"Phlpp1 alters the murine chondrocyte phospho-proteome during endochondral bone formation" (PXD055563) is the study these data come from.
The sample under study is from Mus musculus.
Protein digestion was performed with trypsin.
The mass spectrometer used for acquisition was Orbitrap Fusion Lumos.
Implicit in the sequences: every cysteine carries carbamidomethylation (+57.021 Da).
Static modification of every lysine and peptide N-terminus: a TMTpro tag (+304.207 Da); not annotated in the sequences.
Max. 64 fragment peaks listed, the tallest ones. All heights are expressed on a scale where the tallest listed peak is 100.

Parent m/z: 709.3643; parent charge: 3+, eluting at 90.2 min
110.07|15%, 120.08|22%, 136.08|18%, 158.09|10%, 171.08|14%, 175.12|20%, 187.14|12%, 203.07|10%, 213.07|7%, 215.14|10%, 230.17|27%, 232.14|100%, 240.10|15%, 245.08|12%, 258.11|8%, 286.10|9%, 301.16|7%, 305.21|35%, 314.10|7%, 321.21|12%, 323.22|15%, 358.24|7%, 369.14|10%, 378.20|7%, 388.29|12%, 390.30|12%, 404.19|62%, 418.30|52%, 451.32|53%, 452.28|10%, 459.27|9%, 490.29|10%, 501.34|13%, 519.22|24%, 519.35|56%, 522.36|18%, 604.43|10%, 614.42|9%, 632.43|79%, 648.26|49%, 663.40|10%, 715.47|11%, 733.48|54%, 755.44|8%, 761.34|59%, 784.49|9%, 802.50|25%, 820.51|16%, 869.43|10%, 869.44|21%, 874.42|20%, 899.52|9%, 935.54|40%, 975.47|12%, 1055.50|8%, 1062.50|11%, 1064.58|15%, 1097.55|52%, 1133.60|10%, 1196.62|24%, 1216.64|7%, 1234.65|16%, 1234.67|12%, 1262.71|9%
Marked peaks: 175.12 is y1 +R | 232.14 is y2 +G | 404.19 is y4 +GN(+0.98) | 519.22 is y5 +D | 648.26 is y6 +E | 761.34 is y7 +I | 874.42 is y8 +L | 975.47 is y9 +T | 1062.50 is y10 +S | 418.30 is b1 +L | 519.35 is b2 +T | 632.43 is b3 +L | 733.48 is b4 +T | 820.51 is b5 +S | 935.54 is b6 +D | 1064.58 is b7 +E | 158.09 is y1-NH3 | 501.34 is b2-H2O | 614.42 is b3-H2O | 715.47 is b4-H2O | 802.50 is b5-H2O | 1133.60 is b8-H2O | 1234.65 is b9-H2O | 390.30 is a1 | 604.43 is a3 | 187.14 is internal TL-CO | 203.07 is internal SD | 215.14 is internal TL | 245.08 is internal DE | 305.21 is tag ion
Best candidate: LTLTSDESTLIEDGN(+0.98)GR
Certainty: 98%
Runners-up: none in contention
PTMs: deamidation on N15; Monoisotopic mass: 2125.0711 Da; Precursor error: -0.0 ppm; Intensity explained: 64%; Backbone bonds with an ion: 15 of 16; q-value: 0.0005; From protein: Serine incorporator 1 (Serinc1, Q9QZI8); Protein's organism: Mus musculus; Measured neutral mass: 2125.071 Da; Order taken from the database: G14-N15